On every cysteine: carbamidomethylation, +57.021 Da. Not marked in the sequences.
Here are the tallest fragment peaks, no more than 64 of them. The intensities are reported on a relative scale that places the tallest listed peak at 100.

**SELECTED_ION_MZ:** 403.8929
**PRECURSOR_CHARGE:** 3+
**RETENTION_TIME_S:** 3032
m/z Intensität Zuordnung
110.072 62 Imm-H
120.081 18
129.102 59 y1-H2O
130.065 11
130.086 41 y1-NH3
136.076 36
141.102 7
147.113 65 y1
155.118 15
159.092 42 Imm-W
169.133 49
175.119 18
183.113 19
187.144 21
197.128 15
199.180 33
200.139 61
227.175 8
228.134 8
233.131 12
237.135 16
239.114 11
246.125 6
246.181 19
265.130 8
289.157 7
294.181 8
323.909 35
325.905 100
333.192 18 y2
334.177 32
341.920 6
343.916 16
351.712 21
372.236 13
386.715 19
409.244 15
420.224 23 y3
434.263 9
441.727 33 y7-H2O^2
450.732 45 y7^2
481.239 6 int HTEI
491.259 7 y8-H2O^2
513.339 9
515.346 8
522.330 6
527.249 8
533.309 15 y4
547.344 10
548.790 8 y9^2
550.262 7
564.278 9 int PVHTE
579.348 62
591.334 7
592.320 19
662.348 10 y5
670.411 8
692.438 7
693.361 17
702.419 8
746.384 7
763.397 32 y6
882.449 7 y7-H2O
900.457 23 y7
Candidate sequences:
#1 LPVHTEISWK	firm
Mods: none; Chemical formula: C57H88N14O15; Theoretical neutral mass: 1208.6554 Da; Error: +1.2 ppm; Bond coverage: 8 of 9; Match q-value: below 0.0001; Protein: Gem-associated protein 5 (GEMIN5, Q8TEQ6); Species: Homo sapiens
Probably mixed in: NLGLYVK (2+), giving b2 228.134, y2 246.181, y3 409.244, y4 522.330, y5 579.348, y6 692.438

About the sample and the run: Source species: Homo sapiens. Enzyme: trypsin. The mass spectrometer used was Q Exactive Plus, with HCD as the fragmentation method.